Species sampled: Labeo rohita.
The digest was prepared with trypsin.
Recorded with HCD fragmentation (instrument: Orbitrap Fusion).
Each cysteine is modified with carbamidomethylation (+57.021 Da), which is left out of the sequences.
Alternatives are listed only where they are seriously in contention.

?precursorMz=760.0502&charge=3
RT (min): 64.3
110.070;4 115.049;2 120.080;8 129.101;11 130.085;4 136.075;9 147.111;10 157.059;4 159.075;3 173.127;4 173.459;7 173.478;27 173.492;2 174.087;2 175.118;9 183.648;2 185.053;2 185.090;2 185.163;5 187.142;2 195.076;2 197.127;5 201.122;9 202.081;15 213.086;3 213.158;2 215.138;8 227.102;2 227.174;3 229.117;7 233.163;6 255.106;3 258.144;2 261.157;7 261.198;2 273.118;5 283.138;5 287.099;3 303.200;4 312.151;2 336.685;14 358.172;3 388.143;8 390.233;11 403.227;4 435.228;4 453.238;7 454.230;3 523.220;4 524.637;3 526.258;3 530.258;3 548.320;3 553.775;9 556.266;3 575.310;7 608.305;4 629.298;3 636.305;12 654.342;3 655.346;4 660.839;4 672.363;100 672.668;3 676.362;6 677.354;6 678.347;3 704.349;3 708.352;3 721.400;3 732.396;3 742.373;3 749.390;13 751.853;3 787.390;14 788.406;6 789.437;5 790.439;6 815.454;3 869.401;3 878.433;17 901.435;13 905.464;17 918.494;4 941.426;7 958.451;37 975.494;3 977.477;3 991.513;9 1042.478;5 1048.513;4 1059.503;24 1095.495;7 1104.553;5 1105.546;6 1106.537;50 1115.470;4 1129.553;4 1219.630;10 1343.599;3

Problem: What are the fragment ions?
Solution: 110.070 immonium H, 129.101 y1-H2O, 130.085 y1-NH3, 147.111 y1, 159.075 int TG, 174.087 a2, 185.053 b2-NH3, 185.090 int PS, 187.142 int LT-CO, 197.127 int LT-H2O, 201.122 int LD-CO, 202.081 b2, 213.086 int DP, 215.138 int LT, 227.174 int LI, 229.117 int LD, 255.106 int TGN-H2O, 273.118 int TGN, 283.138 int PGQ, 287.099 int GND, 303.200 y3, 336.685 y7++, 388.143 int TGND, 390.233 y4, 523.220 b5, 526.258 int PGQSGV, 530.258 y11++, 553.775 b10++, 575.310 y6, 636.305 b6, 660.839 b12++, 672.363 y7, 677.354 int PSHLIE, 749.390 b7, 787.390 y8, 878.433 b8, 901.435 y9, 941.426 y10-NH3, 958.451 y10, 991.513 b9, 1042.478 y11-NH3, 1059.503 y11, 1106.537 b10, 1219.630 b11

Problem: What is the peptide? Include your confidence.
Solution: {"SNPSHLIELDLTGNDPGQSGVK": "99%"}

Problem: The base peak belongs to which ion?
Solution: The signal at m/z 672.363 corresponds to y7, namely the last 7 residues (PGQSGVK), charge 1+.

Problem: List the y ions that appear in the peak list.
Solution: y1, y3, y4, y6, y7, y8, y9, y10 and y11.